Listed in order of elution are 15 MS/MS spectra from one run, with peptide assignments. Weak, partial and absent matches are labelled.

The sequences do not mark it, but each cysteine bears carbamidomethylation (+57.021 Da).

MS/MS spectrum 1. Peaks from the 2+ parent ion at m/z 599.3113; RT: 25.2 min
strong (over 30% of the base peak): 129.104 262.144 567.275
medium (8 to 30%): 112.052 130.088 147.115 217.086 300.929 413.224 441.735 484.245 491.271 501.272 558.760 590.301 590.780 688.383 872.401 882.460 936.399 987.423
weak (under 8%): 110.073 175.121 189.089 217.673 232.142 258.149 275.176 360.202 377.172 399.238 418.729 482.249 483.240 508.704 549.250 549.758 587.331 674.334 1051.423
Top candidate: SEVGHTNIGAGR [99%]
Peak labels: {"immonium H": 110.073, "y1": 175.121, "a2": 189.089, "b2": 217.086, "y2": 232.142, "y4": 360.202, "y8^2+": 413.224, "y9^2+": 441.735, "y10^2+": 491.271, "y6": 587.331, "prec-H2O^2+": 590.301, "y7": 688.383, "y9": 882.460}

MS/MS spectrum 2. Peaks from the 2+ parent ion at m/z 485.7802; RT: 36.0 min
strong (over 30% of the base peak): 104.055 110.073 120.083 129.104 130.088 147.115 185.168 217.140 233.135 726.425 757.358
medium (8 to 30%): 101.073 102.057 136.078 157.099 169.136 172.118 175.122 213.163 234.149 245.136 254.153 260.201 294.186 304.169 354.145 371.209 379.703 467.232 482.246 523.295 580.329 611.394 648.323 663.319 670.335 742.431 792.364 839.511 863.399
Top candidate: MIDHTLLK [99%]
Peak labels: {"immonium M": 104.055, "immonium H": 110.073, "y1-H2O": 129.104, "y1-NH3": 130.088, "y1": 147.115, "a2": 217.140, "b2": 245.136, "y2": 260.201, "internal DHT": 354.145, "internal IDHT": 467.232, "y5": 611.394, "y6": 726.425, "y7": 839.511}

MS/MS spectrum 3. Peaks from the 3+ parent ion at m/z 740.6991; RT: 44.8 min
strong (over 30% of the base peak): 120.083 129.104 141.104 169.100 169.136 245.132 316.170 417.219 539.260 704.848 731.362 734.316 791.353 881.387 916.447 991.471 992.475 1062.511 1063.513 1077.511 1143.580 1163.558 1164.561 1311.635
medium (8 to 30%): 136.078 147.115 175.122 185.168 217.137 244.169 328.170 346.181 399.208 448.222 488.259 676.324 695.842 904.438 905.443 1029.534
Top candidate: KLSDSDNVGLNPVFNGN[Deamidated]GTDR [55%]; alternatively KLSDSDNVGLNPVFN[Deamidated]GNGTDR [35%]
Peak labels for the first candidate: {"immonium F": 120.083, "y1": 175.122, "y4": 448.222, "y10^2+": 539.260, "y7": 734.316, "y8": 881.387, "b9": 916.447, "b10": 1029.534, "y10": 1077.511, "b11": 1143.580}

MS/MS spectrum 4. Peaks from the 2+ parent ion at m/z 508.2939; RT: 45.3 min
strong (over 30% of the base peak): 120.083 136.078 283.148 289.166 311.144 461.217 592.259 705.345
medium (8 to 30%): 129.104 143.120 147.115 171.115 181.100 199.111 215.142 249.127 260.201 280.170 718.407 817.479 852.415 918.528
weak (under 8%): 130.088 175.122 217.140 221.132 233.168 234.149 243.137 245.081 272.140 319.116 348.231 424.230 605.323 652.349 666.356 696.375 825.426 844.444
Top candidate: PTVLEEISK [90%]
Peak labels: {"y1-H2O": 129.104, "y1-NH3": 130.088, "y1": 147.115, "a2": 171.115, "b2-H2O": 181.100, "b2": 199.111, "y2": 234.149, "b3-H2O": 280.170, "y5": 605.323, "y6": 718.407, "y7": 817.479, "y8": 918.528}

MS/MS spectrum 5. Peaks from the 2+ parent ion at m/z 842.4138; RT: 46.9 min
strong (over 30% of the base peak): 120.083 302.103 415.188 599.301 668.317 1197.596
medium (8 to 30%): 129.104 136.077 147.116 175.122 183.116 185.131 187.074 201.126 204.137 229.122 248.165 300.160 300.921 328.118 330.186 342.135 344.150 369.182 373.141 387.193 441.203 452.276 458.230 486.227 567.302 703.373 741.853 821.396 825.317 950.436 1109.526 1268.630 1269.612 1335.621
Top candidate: ADDLAPGEYQFVETK as its M+1 isotope [90%]
Peak labels: {"immonium F": 120.083, "y1-H2O": 129.104, "immonium Y": 136.077, "y1": 147.116, "internal LA": 185.131, "b2": 187.074, "internal DL-CO": 201.126, "internal DL": 229.122, "y2": 248.165, "internal DLA": 300.160, "b3": 302.103, "internal DDL": 344.150, "a4": 387.193, "b4": 415.188, "a5": 458.230, "b5": 486.227, "y10^2+": 599.301, "y10": 1197.596, "y11": 1268.630}

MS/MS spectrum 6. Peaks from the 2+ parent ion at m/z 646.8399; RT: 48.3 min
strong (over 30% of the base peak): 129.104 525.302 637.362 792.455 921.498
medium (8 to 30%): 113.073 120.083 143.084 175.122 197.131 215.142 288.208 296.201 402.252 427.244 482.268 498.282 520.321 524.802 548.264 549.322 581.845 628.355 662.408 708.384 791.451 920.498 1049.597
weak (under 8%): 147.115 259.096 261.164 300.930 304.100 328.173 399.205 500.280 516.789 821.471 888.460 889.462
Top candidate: not identified

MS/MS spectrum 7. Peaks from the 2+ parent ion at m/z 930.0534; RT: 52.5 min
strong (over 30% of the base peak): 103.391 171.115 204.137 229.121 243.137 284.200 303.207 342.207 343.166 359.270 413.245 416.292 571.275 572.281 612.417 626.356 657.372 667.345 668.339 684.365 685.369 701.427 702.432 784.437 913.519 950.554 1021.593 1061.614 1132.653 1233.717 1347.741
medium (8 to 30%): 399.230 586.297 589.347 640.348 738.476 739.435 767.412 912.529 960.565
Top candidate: ANLDLVLVAPN[Deamidated]AKPPVAR [45%]
Peak labels: {"b6": 626.356, "y7": 738.476, "b7": 739.435, "y9": 950.554, "y10": 1021.593, "y12": 1233.717}

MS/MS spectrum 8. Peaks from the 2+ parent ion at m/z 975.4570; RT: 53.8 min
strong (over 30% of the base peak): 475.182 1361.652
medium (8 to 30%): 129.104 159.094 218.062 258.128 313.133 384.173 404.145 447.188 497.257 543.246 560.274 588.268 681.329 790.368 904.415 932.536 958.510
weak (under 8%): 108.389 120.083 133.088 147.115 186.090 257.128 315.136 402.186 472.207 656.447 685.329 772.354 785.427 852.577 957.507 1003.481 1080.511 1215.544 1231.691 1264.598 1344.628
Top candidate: GCWALPGGFVNPNESTDK as its M+1 isotope [99%]
Peak labels: {"immonium F": 120.083, "y1-H2O": 129.104, "y1": 147.115, "immonium W": 159.094, "b2": 218.062, "internal WA": 258.128, "b3": 404.145, "a4": 447.188, "b4": 475.182, "a5": 560.274, "b5": 588.268, "y13^2+": 681.329, "b6": 685.329, "y7-H2O": 772.354, "y7": 790.368, "y8": 904.415, "y9": 1003.481, "y12": 1264.598, "y13-NH3": 1344.628, "y13": 1361.652}

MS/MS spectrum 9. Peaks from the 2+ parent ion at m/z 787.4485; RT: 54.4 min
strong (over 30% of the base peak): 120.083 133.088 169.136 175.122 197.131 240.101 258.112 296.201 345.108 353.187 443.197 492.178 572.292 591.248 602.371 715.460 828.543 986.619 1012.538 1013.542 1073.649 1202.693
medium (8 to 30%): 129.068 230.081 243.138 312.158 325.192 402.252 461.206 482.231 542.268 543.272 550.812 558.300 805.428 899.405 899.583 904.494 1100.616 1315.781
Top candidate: EQLESSAIISIAGVR as its M+1 isotope [99%]
Peak labels: {"y1": 175.122, "b2-H2O": 240.101, "b2": 258.112, "b3-H2O": 353.187, "y4": 402.252, "b4-H2O": 482.231, "y6": 602.371, "y7": 715.460, "y8": 828.543, "y9": 899.583, "y10": 986.619, "y11": 1073.649, "y12": 1202.693, "y13": 1315.781}

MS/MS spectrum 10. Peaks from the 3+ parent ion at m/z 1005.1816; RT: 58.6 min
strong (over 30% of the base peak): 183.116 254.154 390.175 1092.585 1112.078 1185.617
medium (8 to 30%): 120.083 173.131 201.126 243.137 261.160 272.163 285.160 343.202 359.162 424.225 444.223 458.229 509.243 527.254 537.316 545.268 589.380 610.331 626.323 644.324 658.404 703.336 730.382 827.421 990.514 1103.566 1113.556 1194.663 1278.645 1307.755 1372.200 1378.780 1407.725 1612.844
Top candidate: VTAADSVFPFAQAETAW[Oxidation]LPNKTDIYNK [35%]
Peak labels: {"immonium F": 120.083, "a2": 173.131, "b2-H2O": 183.116, "b2": 201.126, "b3-H2O": 254.154, "y2": 261.160, "b3": 272.163, "b4": 343.202, "internal TAAD": 359.162, "y3": 424.225, "b5": 458.229, "b6-H2O": 527.254, "y4": 537.316, "b6": 545.268, "b7-H2O": 626.323, "b7": 644.324, "y9": 1092.585, "y19-NH3^2+": 1103.566, "y19^2+": 1112.078, "y20^2+": 1185.617, "y22^2+": 1278.645, "y11": 1407.725}

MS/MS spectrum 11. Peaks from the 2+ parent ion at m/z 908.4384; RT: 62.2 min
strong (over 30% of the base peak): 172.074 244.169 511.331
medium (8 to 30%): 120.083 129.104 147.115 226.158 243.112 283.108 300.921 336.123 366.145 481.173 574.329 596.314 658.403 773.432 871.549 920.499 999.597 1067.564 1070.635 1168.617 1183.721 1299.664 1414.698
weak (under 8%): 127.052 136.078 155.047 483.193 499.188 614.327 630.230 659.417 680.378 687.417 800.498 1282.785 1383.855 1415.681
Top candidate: GNAGTDMTFFDFPGIPK as its M+1 isotope [99%]
Peak labels: {"immonium F": 120.083, "y1-H2O": 129.104, "y1": 147.115, "b2-NH3": 155.047, "b2": 172.074, "y2-H2O": 226.158, "b3": 243.112, "y2": 244.169, "b4-NH3": 283.108, "b6-NH3": 499.188, "y5": 511.331, "b7-NH3": 630.230, "y6": 658.403, "y7": 773.432, "y8": 920.499, "y9": 1067.564, "y10": 1168.617, "y11": 1299.664, "y12": 1414.698}

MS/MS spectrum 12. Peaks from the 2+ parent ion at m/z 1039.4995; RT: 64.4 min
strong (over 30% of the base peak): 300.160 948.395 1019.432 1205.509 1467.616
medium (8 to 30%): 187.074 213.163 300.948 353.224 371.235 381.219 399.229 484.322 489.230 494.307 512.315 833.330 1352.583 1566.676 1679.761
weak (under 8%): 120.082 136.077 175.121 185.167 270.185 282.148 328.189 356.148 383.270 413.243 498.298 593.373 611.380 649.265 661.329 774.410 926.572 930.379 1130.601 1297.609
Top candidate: EGLVLVDFWAPW[Oxidation]CGPCR [70%]
Peak labels: {"immonium F": 120.082, "y1": 175.121, "internal LV-CO": 185.167, "b2": 187.074, "internal LV": 213.163, "internal GLV": 270.185, "b3-H2O": 282.148, "b3": 300.160, "internal LVD": 328.189, "a4": 371.235, "b4-H2O": 381.219, "internal GLVL": 383.270, "b4": 399.229, "a5": 484.322, "y4": 489.230, "b5-H2O": 494.307, "b5": 512.315, "b6-H2O": 593.373, "b6": 611.380, "y5": 649.265, "y7": 948.395, "y8": 1019.432, "b10": 1130.601, "y9": 1205.509, "y10": 1352.583, "y11": 1467.616, "y12": 1566.676, "y13": 1679.761}

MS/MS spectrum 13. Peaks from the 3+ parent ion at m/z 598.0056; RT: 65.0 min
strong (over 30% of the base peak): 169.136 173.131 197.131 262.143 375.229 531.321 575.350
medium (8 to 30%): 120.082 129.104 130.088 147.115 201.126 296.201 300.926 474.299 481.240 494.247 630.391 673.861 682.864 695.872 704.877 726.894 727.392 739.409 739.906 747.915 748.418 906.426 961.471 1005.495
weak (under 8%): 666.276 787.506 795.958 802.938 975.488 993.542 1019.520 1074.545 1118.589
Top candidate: VPVPTGSLTELVTVLDK, carrying an aluminium ion in place of three protons (+23.958 Da) at an undetermined site [90%]
Peak labels: {"y1-H2O": 129.104, "y1-NH3": 130.088, "y1": 147.115, "a2": 169.136, "internal SL-CO": 173.131, "b2": 197.131, "internal SL": 201.126, "y2": 262.143, "b3": 296.201, "y3": 375.229, "y4": 474.299, "y5": 575.350, "y14-H2O^2+": 739.906, "y7": 787.506, "b10": 1005.495, "b11": 1118.589}

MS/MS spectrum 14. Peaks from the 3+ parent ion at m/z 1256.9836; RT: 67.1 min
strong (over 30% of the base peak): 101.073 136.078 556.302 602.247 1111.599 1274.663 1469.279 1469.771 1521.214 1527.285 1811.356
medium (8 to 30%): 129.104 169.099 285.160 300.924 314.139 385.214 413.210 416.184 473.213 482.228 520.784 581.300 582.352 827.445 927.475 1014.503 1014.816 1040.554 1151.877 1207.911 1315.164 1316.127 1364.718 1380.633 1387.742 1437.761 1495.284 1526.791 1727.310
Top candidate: ASQEADIDPIVDAQLM[Oxidation]YAIEN[Deamidated]ESVVRPVDFFIR as its M+1 isotope [30%]; alternatively ASQEADIDPIVDAQLM[Oxidation]YAIENESVVRPVDFFIR as its M+2 isotope [20%]; alternatively ASQEADIDPIVDAQ[Deamidated]LM[Oxidation]YAIENESVVRPVDFFIR as its M+1 isotope [5%]
Peak labels for the first candidate: {"immonium Q": 101.073, "immonium Y": 136.078, "b4": 416.184, "y4": 582.352, "b6": 602.247, "y22^2+": 1315.164, "y25^2+": 1469.771, "y26-CH4SO^2+": 1495.284, "y26^2+": 1527.285}

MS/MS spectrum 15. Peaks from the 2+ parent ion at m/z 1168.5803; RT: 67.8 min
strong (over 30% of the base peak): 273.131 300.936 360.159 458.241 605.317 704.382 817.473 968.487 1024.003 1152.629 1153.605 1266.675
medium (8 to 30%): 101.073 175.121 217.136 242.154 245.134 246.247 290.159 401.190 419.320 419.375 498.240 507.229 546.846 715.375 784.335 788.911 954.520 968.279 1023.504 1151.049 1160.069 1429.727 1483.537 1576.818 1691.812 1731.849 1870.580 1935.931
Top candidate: [Formyl]-MIQPFDFYNPTHIVFGPER [50%]
Peak labels: {"immonium Q": 101.073, "y1": 175.121, "internal IQ": 242.154, "a2": 245.134, "b2": 273.131, "internal PFD": 360.159, "b3": 401.190, "y4": 458.241, "b4": 498.240, "internal PFDF": 507.229, "y5": 605.317, "y6": 704.382, "y12^2+": 715.375, "internal PFDFYN": 784.335, "y13^2+": 788.911, "y7": 817.473, "y8": 954.520, "y16^2+": 968.487, "y17-H2O^2+": 1023.504, "y17-NH3^2+": 1024.003, "y10": 1152.629, "prec-NH3^2+": 1160.069, "y11": 1266.675, "y12": 1429.727, "y13": 1576.818, "y14": 1691.812, "b14": 1731.849, "b16": 1935.931}

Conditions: Conditions of this sample: material: bacterial cells; medium: meat simulation medium; time: exponential growth phase. The enzyme used for digestion was trypsin. MS instrument: Q Exactive HF-X | fragmentation: HCD.